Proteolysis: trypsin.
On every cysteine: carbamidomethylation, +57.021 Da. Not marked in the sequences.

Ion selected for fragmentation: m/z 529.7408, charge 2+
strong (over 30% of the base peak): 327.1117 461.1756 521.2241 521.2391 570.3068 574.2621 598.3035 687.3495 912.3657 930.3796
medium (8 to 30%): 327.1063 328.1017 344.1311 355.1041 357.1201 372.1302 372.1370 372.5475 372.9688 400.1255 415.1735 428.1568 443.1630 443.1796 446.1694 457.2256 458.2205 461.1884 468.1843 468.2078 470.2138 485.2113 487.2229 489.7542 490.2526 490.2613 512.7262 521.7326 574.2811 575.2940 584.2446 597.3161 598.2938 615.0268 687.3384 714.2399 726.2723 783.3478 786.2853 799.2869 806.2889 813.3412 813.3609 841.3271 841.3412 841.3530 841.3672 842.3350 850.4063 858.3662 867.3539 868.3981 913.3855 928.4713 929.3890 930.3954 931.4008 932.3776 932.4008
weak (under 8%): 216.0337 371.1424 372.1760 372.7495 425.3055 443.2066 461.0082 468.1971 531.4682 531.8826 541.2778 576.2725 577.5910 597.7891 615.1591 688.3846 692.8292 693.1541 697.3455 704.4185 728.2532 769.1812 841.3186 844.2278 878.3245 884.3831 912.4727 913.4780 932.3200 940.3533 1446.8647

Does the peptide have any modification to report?
Yes. To report: phosphorylation on Y2 and phosphorylation on Y5.

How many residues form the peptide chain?
Peptide length = 7 residues.

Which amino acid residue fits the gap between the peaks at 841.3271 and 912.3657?
The interval measures 71.0386 and matches alanine (A), residue mass 71.0371.

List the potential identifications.
KY(+79.97)IIY(+79.97)AK
Match probability: 0.99

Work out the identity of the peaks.
344.1311: a2, 355.1041: b2-NH3, 372.1302: b2, 428.1568: int. IY(+79.97)A, 457.2256: a3, 461.1756: y3, 468.1843: b3-NH3, 485.2113: b3, 521.2241: prec-NH3(2+), 570.3068: a4, 574.2621: y4, 598.3035: b4, 687.3495: y5, 841.3271: b5, 912.3657: b6, 930.3796: y6

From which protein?
DNA replication licensing factor MCM2 (MCM2, P49736), residues 722 to 728.

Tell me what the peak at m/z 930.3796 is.
m/z 930.3796 is y6: the last 6 residues (YIIYAK), charge 1+.

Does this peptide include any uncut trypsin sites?
The sequence shows 1: after K1.